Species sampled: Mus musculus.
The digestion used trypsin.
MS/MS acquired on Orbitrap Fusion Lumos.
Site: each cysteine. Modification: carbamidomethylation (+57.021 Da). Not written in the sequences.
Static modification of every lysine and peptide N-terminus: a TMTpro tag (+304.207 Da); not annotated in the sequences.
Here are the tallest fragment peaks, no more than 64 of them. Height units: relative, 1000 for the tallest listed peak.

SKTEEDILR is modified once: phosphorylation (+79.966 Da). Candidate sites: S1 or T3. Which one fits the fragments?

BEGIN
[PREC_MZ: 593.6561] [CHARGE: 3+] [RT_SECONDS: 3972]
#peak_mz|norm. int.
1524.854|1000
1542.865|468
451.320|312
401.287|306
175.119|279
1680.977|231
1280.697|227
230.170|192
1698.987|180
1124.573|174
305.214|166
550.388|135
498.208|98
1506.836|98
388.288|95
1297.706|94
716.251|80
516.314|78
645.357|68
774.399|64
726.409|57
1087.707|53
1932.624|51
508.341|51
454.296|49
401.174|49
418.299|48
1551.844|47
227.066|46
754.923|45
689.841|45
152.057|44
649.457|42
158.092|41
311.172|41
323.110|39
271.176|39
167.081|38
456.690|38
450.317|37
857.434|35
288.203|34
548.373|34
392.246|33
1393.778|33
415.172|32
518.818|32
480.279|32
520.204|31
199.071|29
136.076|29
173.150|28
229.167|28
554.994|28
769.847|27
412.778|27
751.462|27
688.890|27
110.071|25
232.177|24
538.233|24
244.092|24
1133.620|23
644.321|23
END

The site is T3: SKT[+79.9663]EEDILR. When tested against b1 at 392.246 and b2 2+ at 412.778, the placement at T3 holds and the placement at S1 does not.

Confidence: confident
Peak labels:
158.092 → y1-NH3
175.119 → y1
271.176 → y2-NH3
288.203 → y2
305.214 → intact tag
392.246 → b1
401.287 → y3
412.778 → b2 2+
454.296 → b3-H3PO4 2+
516.314 → y4
518.818 → b4-H3PO4 2+
645.357 → y5
689.841 → b6 2+
774.399 → y6
857.434 → y7-H3PO4
1280.697 → b6-H3PO4
1393.778 → b7-H3PO4